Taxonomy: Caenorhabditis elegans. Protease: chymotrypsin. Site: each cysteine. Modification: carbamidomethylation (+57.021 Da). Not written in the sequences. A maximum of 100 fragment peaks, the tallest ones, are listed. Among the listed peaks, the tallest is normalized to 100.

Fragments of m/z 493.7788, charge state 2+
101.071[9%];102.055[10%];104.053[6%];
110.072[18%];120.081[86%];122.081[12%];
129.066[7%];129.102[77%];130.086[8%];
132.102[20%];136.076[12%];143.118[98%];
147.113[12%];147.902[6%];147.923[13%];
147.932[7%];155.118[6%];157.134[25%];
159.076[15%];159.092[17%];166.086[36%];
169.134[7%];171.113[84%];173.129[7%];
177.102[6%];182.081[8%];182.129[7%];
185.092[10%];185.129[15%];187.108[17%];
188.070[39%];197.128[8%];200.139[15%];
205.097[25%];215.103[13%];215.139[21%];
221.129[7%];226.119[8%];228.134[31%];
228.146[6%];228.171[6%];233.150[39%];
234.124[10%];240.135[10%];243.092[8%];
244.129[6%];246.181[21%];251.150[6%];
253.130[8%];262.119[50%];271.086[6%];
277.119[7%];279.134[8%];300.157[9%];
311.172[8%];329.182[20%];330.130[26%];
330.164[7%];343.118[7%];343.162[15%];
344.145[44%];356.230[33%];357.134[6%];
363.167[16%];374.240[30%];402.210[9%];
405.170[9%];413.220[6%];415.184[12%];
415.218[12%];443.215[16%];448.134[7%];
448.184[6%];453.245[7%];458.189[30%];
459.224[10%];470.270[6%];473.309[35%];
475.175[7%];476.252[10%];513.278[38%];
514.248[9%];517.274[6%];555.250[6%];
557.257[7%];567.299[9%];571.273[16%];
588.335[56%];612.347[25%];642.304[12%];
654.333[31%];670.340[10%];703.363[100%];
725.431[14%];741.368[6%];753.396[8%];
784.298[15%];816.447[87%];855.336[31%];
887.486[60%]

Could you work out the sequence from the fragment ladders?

Charge 2+ and m/z 493.7788 put the neutral mass of the precursor at 985.543 Da.

y series from the C-terminal end, starting value H2O + H+ (19.018):
y1 147.113: +128.095 = K
y2 246.181: +99.068 = V
y3 374.240: +128.059 = Q
y4 473.309: +99.069 = V
y5 588.335: +115.026 = D
y6 703.363: +115.028 = D
y7 816.447: +113.084 = L/I
y8 887.486: +71.039 = A
Subtracting the last y ion from MH+: 99.06 = V

The b series is read from the N-terminus and starts from a proton (1.007):
b2 171.113: +170.106 = a gap consistent with A + V, or G + L/I
b? 514.248: +343.135 = a stretch that the mass alone does not identify

The spectrum matches VALDDVQVK, whose calculated mass is 985.544 Da. The ladders do not distinguish L from I.

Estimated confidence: 0.99
Peaks accounted for: 147.113 (y1) | 246.181 (y2) | 374.240 (y3) | 473.309 (y4) | 588.335 (y5) | 703.363 (y6) | 816.447 (y7) | 887.486 (y8) | 171.113 (b2) | 514.248 (b5) | 129.102 (y1-H2O) | 130.086 (y1-NH3) | 228.171 (y2-H2O) | 356.230 (y3-H2O) | 143.118 (a2) | 300.157 (int(ALD)) | 330.130 (int(DDV)) | 343.162 (int(DVQ)) | 344.145 (int(LDD)) | 415.184 (int(ALDD)) | 443.215 (int(LDDV)) | 458.189 (int(DDVQ)) | 101.071 (imm. Q)